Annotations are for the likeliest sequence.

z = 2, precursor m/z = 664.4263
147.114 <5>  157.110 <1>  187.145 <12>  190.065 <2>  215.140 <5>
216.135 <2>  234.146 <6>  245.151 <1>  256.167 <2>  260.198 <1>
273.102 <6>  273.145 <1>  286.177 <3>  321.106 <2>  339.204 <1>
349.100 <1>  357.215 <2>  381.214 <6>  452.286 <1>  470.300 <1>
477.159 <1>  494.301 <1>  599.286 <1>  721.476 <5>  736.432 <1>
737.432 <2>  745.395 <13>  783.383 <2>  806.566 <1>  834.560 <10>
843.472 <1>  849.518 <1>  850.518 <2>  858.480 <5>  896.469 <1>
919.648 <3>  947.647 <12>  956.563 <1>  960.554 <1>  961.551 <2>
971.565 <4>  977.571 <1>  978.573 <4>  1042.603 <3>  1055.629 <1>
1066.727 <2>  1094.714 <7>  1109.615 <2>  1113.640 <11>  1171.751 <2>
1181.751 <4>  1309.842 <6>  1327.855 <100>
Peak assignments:
- 147.114: y1
- 234.146: y2
- 381.214: y3
- 494.301: y4
- 1171.751: y10
- 721.476: b6
- 834.560: b7
- 947.647: b8
- 1094.714: b9
- 1181.751: b10
- 216.135: y2-H2O
- 806.566: a7
- 919.648: a8
- 1066.727: a9
- 1327.855: p
What it could be:
1) RPLILQLIFSK - confident, 99%
PTMs: none
Precursor mass error: -0.5 ppm
Protein match: Dynamin-2 (DNM2, P50570)
Protein positions: 67-77

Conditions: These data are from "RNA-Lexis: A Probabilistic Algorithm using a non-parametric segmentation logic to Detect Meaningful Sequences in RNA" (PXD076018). The biological source of the sample is Homo sapiens. The peptides come from proteins digested with trypsin. Acquisition was done on Orbitrap Exploris 480. Where isotope peaks gave a fragment's charge, it was converted to its singly charged m/z.